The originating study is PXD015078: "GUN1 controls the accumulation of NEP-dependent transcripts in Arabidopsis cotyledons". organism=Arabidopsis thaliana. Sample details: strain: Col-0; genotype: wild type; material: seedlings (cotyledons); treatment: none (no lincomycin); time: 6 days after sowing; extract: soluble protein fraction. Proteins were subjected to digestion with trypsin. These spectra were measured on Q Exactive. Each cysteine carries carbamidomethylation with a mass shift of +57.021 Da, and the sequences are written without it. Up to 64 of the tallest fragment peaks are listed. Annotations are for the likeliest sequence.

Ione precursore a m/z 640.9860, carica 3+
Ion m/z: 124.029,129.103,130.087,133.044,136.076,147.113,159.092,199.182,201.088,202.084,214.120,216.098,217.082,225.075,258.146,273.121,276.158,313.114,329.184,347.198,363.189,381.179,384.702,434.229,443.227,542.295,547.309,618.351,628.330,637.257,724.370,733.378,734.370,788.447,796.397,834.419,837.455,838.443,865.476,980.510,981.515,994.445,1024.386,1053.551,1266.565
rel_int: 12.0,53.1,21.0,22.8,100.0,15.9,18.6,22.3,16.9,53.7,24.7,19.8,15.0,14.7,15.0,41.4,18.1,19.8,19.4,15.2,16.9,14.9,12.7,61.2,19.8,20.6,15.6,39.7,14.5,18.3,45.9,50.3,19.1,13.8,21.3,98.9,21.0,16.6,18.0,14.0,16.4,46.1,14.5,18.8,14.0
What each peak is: 129.10 is y1-H2O | 130.09 is y1-NH3 | 133.04 is imm C(cam) | 147.11 is y1 | 201.09 is AE internal | 202.08 is NS internal | 214.12 is b2 | 216.10 is SQ internal | 217.08 is TD internal | 258.15 is y2-H2O | 273.12 is SNA internal | 276.16 is y2 | 329.18 is y3-H2O | 347.20 is y3 | 434.23 is y4 | 443.23 is NSQL internal | 542.30 is b5 | 547.31 is y5 | 618.35 is y6 | 733.38 is y7 | 834.42 is y8 | 838.44 is b8-H2O | 994.45 is y9 | 1266.57 is y12
Candidate peptides:
* VNSQLISNACTDALSAEK (confident)
PTMs: only the fixed ones | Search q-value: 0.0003 | Order taken from the database: V1-N2, S3-L5, S7-A9